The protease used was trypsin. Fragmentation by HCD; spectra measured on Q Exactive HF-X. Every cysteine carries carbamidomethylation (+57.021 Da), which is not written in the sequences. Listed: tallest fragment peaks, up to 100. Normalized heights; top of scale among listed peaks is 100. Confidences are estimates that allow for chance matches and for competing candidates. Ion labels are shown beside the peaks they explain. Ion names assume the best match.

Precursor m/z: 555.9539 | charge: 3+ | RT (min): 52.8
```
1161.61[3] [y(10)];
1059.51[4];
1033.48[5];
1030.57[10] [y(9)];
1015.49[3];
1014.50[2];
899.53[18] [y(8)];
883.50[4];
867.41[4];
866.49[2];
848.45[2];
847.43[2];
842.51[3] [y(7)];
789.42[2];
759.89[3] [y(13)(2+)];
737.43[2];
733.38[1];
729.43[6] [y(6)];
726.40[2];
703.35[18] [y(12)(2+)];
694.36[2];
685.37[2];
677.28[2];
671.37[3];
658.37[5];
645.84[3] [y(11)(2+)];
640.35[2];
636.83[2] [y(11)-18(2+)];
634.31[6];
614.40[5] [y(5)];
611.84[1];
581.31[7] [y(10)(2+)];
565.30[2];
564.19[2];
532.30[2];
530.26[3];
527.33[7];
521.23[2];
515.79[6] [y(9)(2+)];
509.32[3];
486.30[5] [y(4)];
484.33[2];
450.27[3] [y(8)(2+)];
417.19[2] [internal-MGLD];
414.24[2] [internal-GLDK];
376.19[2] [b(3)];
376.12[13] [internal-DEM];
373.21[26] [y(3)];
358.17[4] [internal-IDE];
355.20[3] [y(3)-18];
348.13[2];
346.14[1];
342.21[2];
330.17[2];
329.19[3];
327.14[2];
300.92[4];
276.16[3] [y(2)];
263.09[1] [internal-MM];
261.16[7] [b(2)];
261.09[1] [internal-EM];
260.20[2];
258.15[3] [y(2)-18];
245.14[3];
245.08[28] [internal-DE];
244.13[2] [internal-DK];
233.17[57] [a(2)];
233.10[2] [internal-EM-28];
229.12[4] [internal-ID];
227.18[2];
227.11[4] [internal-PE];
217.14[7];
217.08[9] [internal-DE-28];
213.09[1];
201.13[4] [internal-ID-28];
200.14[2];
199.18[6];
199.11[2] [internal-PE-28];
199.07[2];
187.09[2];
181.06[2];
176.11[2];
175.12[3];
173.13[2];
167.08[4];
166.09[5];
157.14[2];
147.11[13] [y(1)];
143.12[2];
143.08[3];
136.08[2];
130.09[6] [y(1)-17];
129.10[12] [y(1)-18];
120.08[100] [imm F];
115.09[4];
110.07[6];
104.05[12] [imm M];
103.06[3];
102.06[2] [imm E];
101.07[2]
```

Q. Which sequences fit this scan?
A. FIDEMMGLDKLPEK [99%]